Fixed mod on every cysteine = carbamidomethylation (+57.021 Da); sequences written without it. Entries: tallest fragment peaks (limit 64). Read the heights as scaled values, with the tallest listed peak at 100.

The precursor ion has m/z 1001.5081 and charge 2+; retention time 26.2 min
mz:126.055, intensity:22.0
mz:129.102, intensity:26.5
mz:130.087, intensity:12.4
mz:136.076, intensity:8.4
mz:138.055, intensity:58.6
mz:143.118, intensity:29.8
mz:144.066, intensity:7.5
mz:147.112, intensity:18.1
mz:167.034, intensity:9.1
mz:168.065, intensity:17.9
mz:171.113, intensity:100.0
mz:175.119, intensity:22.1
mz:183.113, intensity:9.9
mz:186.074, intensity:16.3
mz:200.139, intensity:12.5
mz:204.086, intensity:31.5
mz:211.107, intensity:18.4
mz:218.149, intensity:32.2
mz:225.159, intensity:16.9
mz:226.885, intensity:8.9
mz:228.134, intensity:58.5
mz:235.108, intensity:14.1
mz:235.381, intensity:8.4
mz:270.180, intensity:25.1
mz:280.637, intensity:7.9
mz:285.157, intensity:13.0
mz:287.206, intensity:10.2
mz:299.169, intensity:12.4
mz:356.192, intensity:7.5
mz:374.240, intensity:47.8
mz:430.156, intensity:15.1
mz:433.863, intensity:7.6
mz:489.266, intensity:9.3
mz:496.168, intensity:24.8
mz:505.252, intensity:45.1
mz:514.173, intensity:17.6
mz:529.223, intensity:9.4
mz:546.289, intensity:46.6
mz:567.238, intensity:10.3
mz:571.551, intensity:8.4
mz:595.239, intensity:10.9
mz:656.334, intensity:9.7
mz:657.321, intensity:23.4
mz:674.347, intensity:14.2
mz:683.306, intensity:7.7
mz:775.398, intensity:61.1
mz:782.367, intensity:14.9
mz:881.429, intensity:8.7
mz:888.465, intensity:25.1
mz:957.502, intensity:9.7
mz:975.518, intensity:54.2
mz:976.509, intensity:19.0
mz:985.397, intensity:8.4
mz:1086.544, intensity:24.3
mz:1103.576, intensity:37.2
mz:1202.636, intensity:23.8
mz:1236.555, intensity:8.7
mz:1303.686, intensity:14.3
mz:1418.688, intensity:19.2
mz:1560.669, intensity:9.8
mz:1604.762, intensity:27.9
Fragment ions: y1 = 147.112 | y2 = 218.149 | y4 = 374.240 | y5 = 489.266 | y6 = 546.289 | y7 = 674.347 | y8 = 775.398 | y9 = 888.465 | y10 = 975.518 | y11 = 1103.576 | y12 = 1202.636 | y13 = 1303.686 | y16 = 1604.762 | b2 = 171.113 | b3 = 270.180 | y1-18 = 129.102 | y1-17 = 130.087 | y2-18 = 200.139 | y7-18 = 656.334 | y7-17 = 657.321 | y10-18 = 957.502 | y11-17 = 1086.544 | b8-18 = 782.367 | b9-18 = 881.429 | a2 = 143.118 | int. VQ = 228.134 | int. VQG = 285.157 | int. AVQ = 299.169 | int. AVQG = 356.192 | int. QGED = 430.156
Proposed peptide: VAVQGEDTVQSLTQGDGVAK, secure, 99%
Mods: none
Molecular formula: C83H140N24O33
Calculated monoisotopic mass: 2001.0015 Da
Intensity explained: 62%
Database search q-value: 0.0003
Residues whose order the peaks leave open: V1-A2, G5-D7, G17-V18

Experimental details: Species: Homo sapiens. Conditions of this sample: material: serum; clinical group: HLA-conferred type 1 diabetes risk; time: time of delivery. Protease for the digest: trypsin. Instrument: Q Exactive HF; fragmentation: HCD.